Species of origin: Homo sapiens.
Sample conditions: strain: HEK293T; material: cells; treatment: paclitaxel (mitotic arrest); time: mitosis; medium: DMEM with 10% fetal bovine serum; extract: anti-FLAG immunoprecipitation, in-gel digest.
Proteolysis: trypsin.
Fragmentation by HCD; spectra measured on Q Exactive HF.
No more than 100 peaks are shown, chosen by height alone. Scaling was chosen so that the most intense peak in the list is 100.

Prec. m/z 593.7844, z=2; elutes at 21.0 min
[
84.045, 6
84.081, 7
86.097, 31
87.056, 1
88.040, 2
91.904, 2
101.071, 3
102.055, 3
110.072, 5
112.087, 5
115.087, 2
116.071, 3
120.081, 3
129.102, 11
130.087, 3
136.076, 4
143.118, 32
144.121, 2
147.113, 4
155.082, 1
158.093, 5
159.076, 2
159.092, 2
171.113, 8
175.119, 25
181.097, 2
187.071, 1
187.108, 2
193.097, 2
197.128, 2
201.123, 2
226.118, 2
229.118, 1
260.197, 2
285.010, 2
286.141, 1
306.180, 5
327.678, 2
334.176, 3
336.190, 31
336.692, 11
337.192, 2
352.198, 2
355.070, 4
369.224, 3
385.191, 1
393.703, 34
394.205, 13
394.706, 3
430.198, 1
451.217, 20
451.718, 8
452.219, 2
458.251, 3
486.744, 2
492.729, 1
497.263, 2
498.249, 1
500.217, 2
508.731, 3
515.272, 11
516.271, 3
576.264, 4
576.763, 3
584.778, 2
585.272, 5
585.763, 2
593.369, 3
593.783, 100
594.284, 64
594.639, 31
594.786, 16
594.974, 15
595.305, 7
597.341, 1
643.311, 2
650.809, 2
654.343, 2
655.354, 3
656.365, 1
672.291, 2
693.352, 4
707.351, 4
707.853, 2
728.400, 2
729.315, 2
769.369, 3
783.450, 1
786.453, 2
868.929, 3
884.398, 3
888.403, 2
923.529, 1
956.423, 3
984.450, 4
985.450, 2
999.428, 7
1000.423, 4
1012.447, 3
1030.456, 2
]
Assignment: GLDDDRGPWR
Estimated confidence: 99%
Molecular formula: C50H75N17O17
Theoretical neutral mass: 1185.5527 Da
Bonds covered: 7 of 9
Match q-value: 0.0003
Protein: Eukaryotic translation initiation factor 3 subunit A (EIF3A, Q14152)
Position in protein: 1112-1121
Residues the ladder does not order: G1-L2, P8-W9
Annotation: 86.10 L/I immonium, 88.04 D immonium, 112.09 R-17 immonium, 143.12 a2, 144.12 a2+i, 155.08 GP internal, 158.09 y1-17, 159.09 W immonium, 171.11 b2, 175.12 y1, 201.12 LD-28 internal, 229.12 LD internal, 286.14 b3, 327.68 y5-17^2, 336.19 y5^2, 336.69 y5^2+i, 337.19 y5^2+2i, 385.19 y6-17^2, 393.70 y6^2, 394.21 y6^2+i, 394.71 y6^2+2i, 451.22 y7^2, 451.72 y7^2+i, 452.22 y7^2+2i, 458.25 y3, 497.26 y4-18, 498.25 y4-17, 500.22 y8-17^2, 508.73 y8^2, 515.27 y4, 516.27 y4+i, 584.78 parent-18^2, 585.27 parent-17^2, 593.78 parent^2, 594.28 parent^2+i, 594.79 parent^2+2i, 654.34 y5-17, 672.29 b6, 729.32 b7, 769.37 y6-17, 884.40 y7-17, 984.45 a9, 985.45 a9+i, 999.43 y8-17, 1000.42 y8-17+i, 1012.45 b9